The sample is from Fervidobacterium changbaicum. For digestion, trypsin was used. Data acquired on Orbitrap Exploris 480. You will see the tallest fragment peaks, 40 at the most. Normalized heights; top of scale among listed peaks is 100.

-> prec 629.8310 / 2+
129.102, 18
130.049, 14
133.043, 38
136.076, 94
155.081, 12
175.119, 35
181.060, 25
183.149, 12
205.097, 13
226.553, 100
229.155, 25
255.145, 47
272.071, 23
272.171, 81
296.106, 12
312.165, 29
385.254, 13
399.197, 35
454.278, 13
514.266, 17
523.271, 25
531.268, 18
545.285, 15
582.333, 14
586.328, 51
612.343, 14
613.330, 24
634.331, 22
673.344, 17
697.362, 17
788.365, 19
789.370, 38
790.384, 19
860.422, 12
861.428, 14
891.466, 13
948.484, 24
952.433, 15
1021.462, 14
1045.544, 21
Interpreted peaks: y1 at 175.119 | y2 at 272.171 | y5 at 634.331 | y8 at 891.466 | y9 at 948.484 | y10 at 1045.544 | y10^2 at 523.271 | y2-NH3 at 255.145 | y10-H2O^2 at 514.266
Peptide call: GGVPGTGVFTNPR
P(correct): 99%
Precursor error: +0.7 ppm | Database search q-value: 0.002 | From protein: Carboxypeptidase regulatory-like domain-containing protein (CBS1_04235, A0ABX5QRC4) | Taxon: Fervidobacterium changbaicum | Precursor neutral mass: 1257.647 Da | Residues whose order the peaks leave open: G1-V3, T6-V8, F9-N11